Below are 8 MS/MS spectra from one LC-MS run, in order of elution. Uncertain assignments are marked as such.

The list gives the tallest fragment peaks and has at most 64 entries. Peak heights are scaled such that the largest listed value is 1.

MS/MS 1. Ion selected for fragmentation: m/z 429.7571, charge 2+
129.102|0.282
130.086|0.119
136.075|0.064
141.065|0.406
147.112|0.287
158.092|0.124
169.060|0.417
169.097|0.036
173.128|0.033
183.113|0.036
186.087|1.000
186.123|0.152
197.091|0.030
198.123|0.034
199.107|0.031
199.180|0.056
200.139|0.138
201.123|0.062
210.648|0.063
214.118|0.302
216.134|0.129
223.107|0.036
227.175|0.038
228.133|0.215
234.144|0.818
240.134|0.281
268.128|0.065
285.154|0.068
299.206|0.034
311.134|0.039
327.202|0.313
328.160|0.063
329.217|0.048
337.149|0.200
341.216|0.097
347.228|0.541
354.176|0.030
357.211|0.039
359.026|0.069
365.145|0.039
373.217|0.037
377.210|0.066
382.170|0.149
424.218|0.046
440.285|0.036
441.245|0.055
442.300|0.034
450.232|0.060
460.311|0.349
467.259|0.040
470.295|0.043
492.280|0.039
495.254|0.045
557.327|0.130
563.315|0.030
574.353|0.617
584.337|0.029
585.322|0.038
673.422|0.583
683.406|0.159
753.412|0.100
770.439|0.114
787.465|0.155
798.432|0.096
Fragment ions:
129.102: y1-H2O
130.086: y1-NH3
147.112: y1
158.092: a2
169.060: b2-NH3
173.128: internal-LS-CO
183.113: internal-LS-H2O
186.087: b2
186.123: internal-NV-CO
199.180: internal-IL-CO
200.139: internal-NI-CO
201.123: internal-LS
214.118: internal-NV
216.134: y2-H2O
227.175: internal-IL
228.133: internal-NI
234.144: y2
268.128: b3-NH3
285.154: b3
327.202: internal-VNI
328.160: internal-NVN
329.217: y3-H2O
341.216: internal-NIL
347.228: y3
382.170: b4-NH3
440.285: internal-VNIL
441.245: internal-NVNI
442.300: y4-H2O
460.311: y4
495.254: b5-NH3
557.327: y5-NH3
574.353: y5
673.422: y6
770.439: y7-NH3
787.465: y7
Candidate: ANVNILSK
Match probability: 99%
Mods: none
Error: +3.0 ppm
Explained intensity: 78%

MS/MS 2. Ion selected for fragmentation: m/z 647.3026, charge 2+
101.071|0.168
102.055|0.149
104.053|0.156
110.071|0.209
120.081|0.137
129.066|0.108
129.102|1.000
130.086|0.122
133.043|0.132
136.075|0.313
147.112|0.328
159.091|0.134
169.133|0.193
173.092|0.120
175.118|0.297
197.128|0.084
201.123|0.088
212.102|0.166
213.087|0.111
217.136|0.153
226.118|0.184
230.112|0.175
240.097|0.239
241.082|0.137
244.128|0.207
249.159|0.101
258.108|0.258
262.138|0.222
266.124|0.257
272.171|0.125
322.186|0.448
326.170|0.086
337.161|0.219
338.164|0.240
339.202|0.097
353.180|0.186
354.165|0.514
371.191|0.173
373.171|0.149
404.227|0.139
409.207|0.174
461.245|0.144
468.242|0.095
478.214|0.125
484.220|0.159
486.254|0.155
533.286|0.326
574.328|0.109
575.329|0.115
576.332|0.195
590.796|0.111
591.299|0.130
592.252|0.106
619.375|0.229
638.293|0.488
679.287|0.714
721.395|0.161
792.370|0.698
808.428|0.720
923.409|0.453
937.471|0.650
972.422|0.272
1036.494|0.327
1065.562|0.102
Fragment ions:
101.071: a1
102.055: immonium E
104.053: immonium M
129.102: y1-H2O
130.086: y1-NH3
147.112: y1
201.123: internal-LS
230.112: a2
240.097: b2-H2O
241.082: b2-NH3
244.128: y2-H2O
258.108: b2
262.138: y2
353.180: b3-H2O
354.165: b3-NH3
371.191: b3
373.171: y3-H2O
478.214: y4
484.220: b4-H2O
592.252: y5
638.293: precursor-H2O++
679.287: y6
792.370: y7
923.409: y8
1036.494: y9
Candidate: QELMLSNSEDK
Match probability: 99%
Mods: none
Error: -0.9 ppm
Explained intensity: 49%
Source protein: Coatomer subunit alpha (LOC116294130, A0A6P8HXX5)

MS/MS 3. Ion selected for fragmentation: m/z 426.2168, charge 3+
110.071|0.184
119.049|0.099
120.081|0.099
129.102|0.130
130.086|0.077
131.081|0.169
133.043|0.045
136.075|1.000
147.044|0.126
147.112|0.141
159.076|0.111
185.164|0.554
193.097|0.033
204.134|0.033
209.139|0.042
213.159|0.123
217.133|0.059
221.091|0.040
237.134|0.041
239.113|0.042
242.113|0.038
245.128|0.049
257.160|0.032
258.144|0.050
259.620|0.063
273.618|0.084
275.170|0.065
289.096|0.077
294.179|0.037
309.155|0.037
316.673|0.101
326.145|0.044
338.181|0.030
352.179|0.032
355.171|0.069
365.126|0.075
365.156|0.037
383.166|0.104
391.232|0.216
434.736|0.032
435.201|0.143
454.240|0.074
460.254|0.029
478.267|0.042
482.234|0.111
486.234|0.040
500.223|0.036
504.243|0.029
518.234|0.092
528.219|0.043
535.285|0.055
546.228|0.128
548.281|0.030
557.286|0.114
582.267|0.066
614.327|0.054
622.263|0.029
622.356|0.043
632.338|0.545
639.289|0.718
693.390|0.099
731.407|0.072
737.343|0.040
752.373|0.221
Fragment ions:
110.071: immonium H
120.081: immonium F
129.102: y1-H2O
130.086: y1-NH3
136.075: immonium Y
147.112: y1
193.097: a2
209.139: internal-HV-CO
217.133: internal-PF-CO
221.091: b2
237.134: internal-HV
239.113: internal-TH
242.113: internal-PGS
245.128: internal-PF
273.618: b5++
294.179: y2
316.673: y6++
326.145: internal-STH
338.181: internal-THV
383.166: internal-GSTH
391.232: y3
434.736: y8++
460.254: y4-H2O
478.267: y4
486.234: internal-PGSPF
518.234: a5
528.219: b5-H2O
535.285: y5
546.228: b5
548.281: y11-H2O++
557.286: y11++
614.327: y6-H2O
632.338: y6
731.407: y7
Candidate: YGSTHVPGSPFK
Match probability: 99%
Mods: none
Error: +3.0 ppm
Explained intensity: 53%
Source protein: Filamin-A-like (LOC116305872, A0A6P8IWE9)

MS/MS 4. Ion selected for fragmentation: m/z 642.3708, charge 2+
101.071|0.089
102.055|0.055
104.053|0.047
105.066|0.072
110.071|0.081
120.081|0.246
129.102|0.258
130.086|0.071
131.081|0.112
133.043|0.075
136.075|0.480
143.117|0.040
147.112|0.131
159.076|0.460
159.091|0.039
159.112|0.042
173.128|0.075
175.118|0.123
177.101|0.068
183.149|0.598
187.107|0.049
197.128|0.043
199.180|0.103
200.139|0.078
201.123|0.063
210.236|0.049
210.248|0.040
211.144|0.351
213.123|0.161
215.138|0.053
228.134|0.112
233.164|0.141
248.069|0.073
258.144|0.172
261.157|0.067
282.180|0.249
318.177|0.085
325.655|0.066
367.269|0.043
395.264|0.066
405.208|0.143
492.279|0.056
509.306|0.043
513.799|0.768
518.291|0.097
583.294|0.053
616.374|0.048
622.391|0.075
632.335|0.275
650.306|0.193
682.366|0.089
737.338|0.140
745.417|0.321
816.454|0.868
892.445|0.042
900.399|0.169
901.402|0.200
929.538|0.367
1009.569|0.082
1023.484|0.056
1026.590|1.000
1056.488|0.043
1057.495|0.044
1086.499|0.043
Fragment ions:
129.102: y1-H2O
130.086: y1-NH3
131.081: a2
147.112: y1
159.076: b2
173.128: internal-LS-CO
183.149: internal-PL-CO
197.128: internal-VP
200.139: internal-IN-CO
201.123: internal-LS
211.144: internal-PL
228.134: internal-IN
258.144: b3
261.157: y2
282.180: internal-PLA
318.177: y3
395.264: internal-PLAI
405.208: y4
509.306: internal-PLAIN
513.799: y10++
518.291: y5
622.391: internal-PLAINL
632.335: y6
745.417: y7
816.454: y8
929.538: y9
1009.569: y10-NH3
1026.590: y10
Candidate: SAVPLAINLSGNK
Match probability: 99%
Mods: none
Error: +2.0 ppm
Explained intensity: 67%
Source protein: RNA-binding protein 39-like isoform X1 (LOC116292470, A0A6P8HSK7)

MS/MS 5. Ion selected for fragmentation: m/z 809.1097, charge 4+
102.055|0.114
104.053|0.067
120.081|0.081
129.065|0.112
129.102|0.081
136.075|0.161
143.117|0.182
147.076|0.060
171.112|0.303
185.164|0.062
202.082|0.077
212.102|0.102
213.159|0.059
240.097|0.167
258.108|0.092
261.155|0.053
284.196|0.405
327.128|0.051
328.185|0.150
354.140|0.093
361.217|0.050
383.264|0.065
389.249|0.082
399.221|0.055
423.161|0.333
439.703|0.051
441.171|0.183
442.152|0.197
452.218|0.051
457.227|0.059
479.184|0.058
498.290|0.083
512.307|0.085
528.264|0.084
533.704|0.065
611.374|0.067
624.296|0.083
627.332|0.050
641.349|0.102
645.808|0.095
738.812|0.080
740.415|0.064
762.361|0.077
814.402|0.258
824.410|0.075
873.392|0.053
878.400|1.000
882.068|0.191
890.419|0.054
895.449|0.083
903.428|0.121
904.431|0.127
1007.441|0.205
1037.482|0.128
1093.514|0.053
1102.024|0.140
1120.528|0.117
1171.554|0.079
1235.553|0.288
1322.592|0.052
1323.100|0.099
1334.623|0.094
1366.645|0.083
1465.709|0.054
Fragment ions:
102.055: a1
104.053: immonium M
120.081: immonium F
129.102: y1-H2O
240.097: b2-H2O
258.108: b2
261.155: y2
354.140: b3-H2O
389.249: y3
441.171: b4-H2O
442.152: b4-NH3
762.361: y6
873.392: y7-NH3
890.419: y7
1037.482: y8
1366.645: y11
1465.709: y12
Candidate: EQNSM[+15.9949]PNDDPASHDTIVSEIFQEEDKNK
Match probability: 65%
Competing matches: EQNSMPNDDPASH[+15.9949]DTIVSEIFQEEDKNK, probability 15%; EQNSMPNDDP[+15.9949]ASHDTIVSEIFQEEDKNK, probability 5%
Source protein: peptidylprolyl isomerase (LOC116294251, A0A6P8HPY9)
Likely interfering peptide: AVLVDLEPGTM[+15.9949]DSVR (2+, m/z 809.41): b2 171.112, b3 284.196, y3 361.217, b4 383.264, b5 498.290, b6 611.374, b7 740.415, y8 878.400, y9 1007.441, y10 1120.528, y11 1235.553, y12 1334.623

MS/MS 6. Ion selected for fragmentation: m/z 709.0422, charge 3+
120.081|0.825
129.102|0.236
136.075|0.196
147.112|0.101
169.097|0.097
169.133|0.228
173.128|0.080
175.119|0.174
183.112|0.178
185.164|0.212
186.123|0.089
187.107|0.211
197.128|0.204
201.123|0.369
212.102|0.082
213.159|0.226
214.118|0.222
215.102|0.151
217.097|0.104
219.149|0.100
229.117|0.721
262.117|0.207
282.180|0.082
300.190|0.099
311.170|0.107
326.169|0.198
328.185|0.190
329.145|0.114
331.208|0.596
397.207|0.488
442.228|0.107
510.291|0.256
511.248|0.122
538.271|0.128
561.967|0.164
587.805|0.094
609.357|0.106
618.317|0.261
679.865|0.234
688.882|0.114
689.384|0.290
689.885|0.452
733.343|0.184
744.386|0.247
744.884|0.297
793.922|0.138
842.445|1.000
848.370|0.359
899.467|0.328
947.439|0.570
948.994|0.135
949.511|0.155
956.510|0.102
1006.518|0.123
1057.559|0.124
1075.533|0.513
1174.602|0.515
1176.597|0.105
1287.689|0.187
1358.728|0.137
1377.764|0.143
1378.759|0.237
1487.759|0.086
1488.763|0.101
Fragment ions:
169.133: internal-PV-CO
175.119: y1
185.164: internal-IV-CO
186.123: internal-VN-CO
187.107: internal-DV-CO
197.128: internal-PV
201.123: a2
212.102: internal-NP
213.159: internal-IV
214.118: internal-VN
215.102: internal-DV
229.117: b2
300.190: a3
311.170: internal-VNP
326.169: internal-PVE
328.185: b3
329.145: internal-DVN
331.208: y3
397.207: internal-PVEA
442.228: b4
510.291: internal-PVEAI
538.271: y10++
587.805: y11++
609.357: internal-PVEAIV
618.317: y6
679.865: y13++
733.343: y7
744.386: y14++
744.884: y14++ iso1
793.922: y15++
842.445: y16++
848.370: y8
899.467: y17++
947.439: y9
948.994: y18++
1006.518: y19++
1075.533: y10
1174.602: y11
1287.689: y12
1358.728: y13
1487.759: y14
1488.763: y14 iso1
Candidate: LDVNPVEAIVKVDDTADGVR
Match probability: 99%
Mods: none
Error: -0.7 ppm
Explained intensity: 72%
Source protein: Uncharacterized protein LOC116289900 (LOC116289900, A0A6P8HAR1)

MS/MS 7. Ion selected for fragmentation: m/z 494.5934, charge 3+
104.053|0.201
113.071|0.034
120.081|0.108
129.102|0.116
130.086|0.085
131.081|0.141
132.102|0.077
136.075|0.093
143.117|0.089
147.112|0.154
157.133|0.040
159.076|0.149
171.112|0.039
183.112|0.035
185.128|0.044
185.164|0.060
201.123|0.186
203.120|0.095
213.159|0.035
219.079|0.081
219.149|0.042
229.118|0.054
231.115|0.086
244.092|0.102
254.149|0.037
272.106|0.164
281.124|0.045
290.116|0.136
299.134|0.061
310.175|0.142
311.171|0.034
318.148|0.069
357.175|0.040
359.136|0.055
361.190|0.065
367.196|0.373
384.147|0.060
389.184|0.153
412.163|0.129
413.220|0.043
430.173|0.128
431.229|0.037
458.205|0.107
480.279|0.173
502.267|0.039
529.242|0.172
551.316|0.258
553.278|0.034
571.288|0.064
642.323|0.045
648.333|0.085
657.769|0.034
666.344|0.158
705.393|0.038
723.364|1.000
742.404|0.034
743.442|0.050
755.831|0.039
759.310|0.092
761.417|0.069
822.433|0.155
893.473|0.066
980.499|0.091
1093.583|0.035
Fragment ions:
104.053: immonium M
129.102: y1-H2O
130.086: y1-NH3
131.081: a2
136.075: immonium Y
143.117: internal-AV-CO
147.112: y1
157.133: internal-AL-CO
159.076: b2
171.112: internal-AV
183.112: internal-LS-H2O
185.128: internal-AL
185.164: internal-VL-CO
201.123: internal-LS
203.120: internal-MV-CO
213.159: internal-VL
219.079: internal-SM
231.115: internal-MV
244.092: internal-GDA
272.106: b3-H2O
290.116: b3
310.175: y2
318.148: internal-SMV
357.175: internal-GDAL
361.190: a4
367.196: y3
389.184: b4
431.229: internal-SMVL
480.279: y4
502.267: b5
551.316: y5
571.288: b6-H2O
642.323: b7-H2O
648.333: y6-H2O
666.344: y6
723.364: y7
822.433: y8
893.473: y9
980.499: y10
1093.583: y11
Candidate: ASMVLSAVGDALGYK
Match probability: 99%
Mods: none
Error: -0.8 ppm
Explained intensity: 77%
Source protein: ADP-ribosylhydrolase ARH1 (LOC116298878, A0A6P8I7S4)

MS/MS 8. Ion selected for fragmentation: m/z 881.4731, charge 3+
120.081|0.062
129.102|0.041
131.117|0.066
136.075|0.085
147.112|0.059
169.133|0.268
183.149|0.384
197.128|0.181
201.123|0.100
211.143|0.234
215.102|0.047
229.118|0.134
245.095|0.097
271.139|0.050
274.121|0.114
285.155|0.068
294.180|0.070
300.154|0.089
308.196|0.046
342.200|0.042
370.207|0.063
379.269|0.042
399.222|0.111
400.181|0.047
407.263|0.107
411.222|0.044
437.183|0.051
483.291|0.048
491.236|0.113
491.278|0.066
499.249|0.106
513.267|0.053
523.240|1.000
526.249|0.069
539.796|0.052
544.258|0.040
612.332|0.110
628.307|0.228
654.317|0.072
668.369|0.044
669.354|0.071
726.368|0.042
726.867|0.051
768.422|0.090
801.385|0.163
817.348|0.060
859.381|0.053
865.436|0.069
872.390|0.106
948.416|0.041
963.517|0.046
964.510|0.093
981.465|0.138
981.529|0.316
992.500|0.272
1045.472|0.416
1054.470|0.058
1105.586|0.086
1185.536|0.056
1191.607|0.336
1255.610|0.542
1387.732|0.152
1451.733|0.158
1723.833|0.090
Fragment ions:
120.081: immonium F
169.133: internal-VP-CO
183.149: internal-PI-CO
197.128: internal-VP
211.143: internal-PI
215.102: b2
245.095: internal-PM[+15.9949]
271.139: internal-GVN
285.155: internal-VGQ
294.180: internal-PVP
308.196: internal-PIP
370.207: internal-GVNV
400.181: internal-DVGQ
407.263: internal-VPIP
499.249: b5
523.240: y9++
612.332: b6
628.307: y11++
654.317: y6
669.354: b7
726.368: y13++
726.867: y13++ iso1
768.422: b8
801.385: y7
865.436: b9-NH3
948.416: y8
963.517: b10-H2O
964.510: b10-NH3
981.529: b10
1045.472: y9
1191.607: y11-CH4SO
1255.610: y11
1387.732: y13-CH4SO
1451.733: y13
Candidate: VDVGQIGVNVPIPVPLPM[+15.9949]FSFTGSR
Match probability: 99%
Mods: oxidation on M18
Error: +1.4 ppm
Explained intensity: 71%
Source protein: methylmalonate-semialdehyde dehydrogenase (CoA acylating) (LOC116297478, A0A6P8IA40)
Likely interfering peptide: DLLDSILPQLYNETK (2+, m/z 881.47): y1 147.112, b2 229.118, b3 342.200, b5 544.258, y8 992.500, y9 1105.586

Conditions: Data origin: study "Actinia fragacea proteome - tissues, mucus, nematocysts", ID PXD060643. The sample comes from Actinia fragacea. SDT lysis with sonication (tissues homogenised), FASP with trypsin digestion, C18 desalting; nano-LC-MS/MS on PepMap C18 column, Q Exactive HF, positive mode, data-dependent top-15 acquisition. Experimental condition: material: nematocysts; extract: SDT buffer protein extract, trypsin digest. The digestion used trypsin. Acquisition instrument: Q Exactive HF.